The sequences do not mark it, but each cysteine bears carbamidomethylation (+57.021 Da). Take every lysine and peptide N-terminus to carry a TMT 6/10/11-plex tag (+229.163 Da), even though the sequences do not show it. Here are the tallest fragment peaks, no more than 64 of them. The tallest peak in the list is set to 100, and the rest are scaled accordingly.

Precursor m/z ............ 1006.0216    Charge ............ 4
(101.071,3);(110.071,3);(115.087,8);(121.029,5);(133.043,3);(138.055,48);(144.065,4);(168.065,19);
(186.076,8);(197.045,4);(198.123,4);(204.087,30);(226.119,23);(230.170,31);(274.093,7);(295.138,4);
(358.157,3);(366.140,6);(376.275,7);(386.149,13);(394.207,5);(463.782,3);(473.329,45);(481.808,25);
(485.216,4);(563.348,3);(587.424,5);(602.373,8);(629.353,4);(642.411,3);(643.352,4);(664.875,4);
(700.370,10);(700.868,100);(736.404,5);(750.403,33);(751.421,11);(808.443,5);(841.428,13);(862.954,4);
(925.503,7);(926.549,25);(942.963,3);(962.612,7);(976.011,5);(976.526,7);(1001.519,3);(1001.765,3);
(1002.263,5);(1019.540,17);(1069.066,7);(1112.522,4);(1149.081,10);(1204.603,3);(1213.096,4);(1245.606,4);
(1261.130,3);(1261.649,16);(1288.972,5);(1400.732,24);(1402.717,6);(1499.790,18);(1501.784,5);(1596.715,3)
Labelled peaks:
* 101.071 = Q immonium
* 133.043 = C(cam) immonium
* 198.123 = internal PQ-CO
* 226.119 = internal PQ
* 230.170 = cleaved tag
* 376.275 = y1
* 386.149 = internal PQC
* 463.782 = y6 2+
* 473.329 = y2
* 481.808 = b4 2+
* 485.216 = internal VPQC
* 563.348 = b5 2+
* 587.424 = b1
* 602.373 = y3
* 642.411 = y7 2+
* 643.352 = b6 2+
* 700.868 = b7 2+
* 750.403 = b8 2+
* 808.443 = y10 2+
* 841.428 = y18 3+
* 862.954 = b10 2+
* 925.503 = y12 2+
* 926.549 = y6
* 942.963 = b11 2+
* 962.612 = b4
* 976.011 = y13 2+
* 1001.519 = prec-H2O 4+
* 1001.765 = prec-NH3 4+
* 1019.540 = y14 2+
* 1069.066 = y15 2+
* 1149.081 = y16 2+
* 1204.603 = y17-NH3 2+
* 1213.096 = y17 2+
* 1261.130 = b17 2+
* 1261.649 = y18 2+
* 1400.732 = b7
* 1499.790 = b8
Proposed sequence: KLFDYCDVPQCVSTSFDCGKPQVEPK - secure, 99%
PTMs: only the fixed ones
Share of listed intensity explained: 69%
Backbone bonds with an ion: 19 of 25
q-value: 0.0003
Source protein: Plasminogen (PLG, P80009)
Taxon: Canis lupus
Observed mass: 4020.057 Da

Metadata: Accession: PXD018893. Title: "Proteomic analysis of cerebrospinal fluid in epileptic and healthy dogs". The material is from Canis lupus familiaris. The enzyme used for digestion was trypsin. Acquisition instrument: Q Exactive Plus.